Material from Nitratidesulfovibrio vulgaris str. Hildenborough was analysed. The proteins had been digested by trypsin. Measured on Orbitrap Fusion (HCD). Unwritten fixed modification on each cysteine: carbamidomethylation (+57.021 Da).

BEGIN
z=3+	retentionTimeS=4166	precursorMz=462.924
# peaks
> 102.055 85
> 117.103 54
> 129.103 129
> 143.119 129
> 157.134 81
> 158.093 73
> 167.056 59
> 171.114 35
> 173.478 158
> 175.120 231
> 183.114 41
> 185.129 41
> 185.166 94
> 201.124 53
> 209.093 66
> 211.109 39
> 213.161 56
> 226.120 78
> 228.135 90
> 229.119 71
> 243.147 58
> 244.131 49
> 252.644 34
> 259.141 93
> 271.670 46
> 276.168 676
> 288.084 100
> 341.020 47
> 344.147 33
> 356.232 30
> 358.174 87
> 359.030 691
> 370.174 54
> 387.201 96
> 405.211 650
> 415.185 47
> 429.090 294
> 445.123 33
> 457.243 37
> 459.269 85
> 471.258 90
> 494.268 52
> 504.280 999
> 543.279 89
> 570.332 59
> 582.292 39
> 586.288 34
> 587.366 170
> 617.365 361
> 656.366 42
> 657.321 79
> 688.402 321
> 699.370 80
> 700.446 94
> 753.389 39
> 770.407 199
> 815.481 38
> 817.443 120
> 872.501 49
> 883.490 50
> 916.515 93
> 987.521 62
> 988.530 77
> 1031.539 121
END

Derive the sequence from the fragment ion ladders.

Converting the precursor at m/z 462.924 (3+) to neutral mass gives 1385.750 Da.

y-ion series, C-terminus onward, starting at 19.018 (water plus a proton):
y1 175.120: +156.102 = R
y2 276.168: +101.048 = T
y3 405.211: +129.043 = E
y4 504.280: +99.069 = V
y5 617.365: +113.085 = L/I
y6 688.402: +71.037 = A
y7 817.443: +129.041 = E
y8 916.515: +99.072 = V
y9 1031.539: +115.024 = D
Interval from the last y ion to the full peptide (MH+): 355.22 = an open gap

b ladder from the N-terminus, baseline proton = 1.007:
b2 228.135: +227.128 = a gap consistent with A + R, or L/I + N, or Q + V
b3 356.232: +128.097 = K
b4 471.258: +115.026 = D
b5 570.332: +99.074 = V
b6 699.370: +129.038 = E
b7 770.407: +71.037 = A
b8 883.490: +113.083 = L/I

So far the sequence reads (227.128 Da)KDVEALVETR, with masses in place of the unread parts. L is written for L/I.

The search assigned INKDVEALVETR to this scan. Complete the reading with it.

Gap 227.128 -> IN (227.127)
Its calculated mass is 1385.751 Da, and the precursor gives 1385.750.

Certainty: 99%
Labelled peaks: 102.055 imm. E, 157.134 int. AL-28, 158.093 y1-17, 175.120 y1, 185.129 int. AL, 185.166 int. LV-28, 201.124 int. VE-28, 211.109 b2-17, 213.161 int. LV, 228.135 b2, 229.119 int. VE, 243.147 int. NK, 244.131 y4-17^2, 252.644 y4^2, 259.141 y2-17, 276.168 y2, 344.147 int. DVE, 356.232 b3, 358.174 int. NKD, 387.201 y3-18, 405.211 y3, 415.185 int. DVEA, 457.243 int. NKDV, 471.258 b4, 504.280 y4, 570.332 b5, 617.365 y5, 688.402 y6, 699.370 b6, 770.407 b7, 817.443 y7, 883.490 b8, 916.515 y8, 1031.539 y9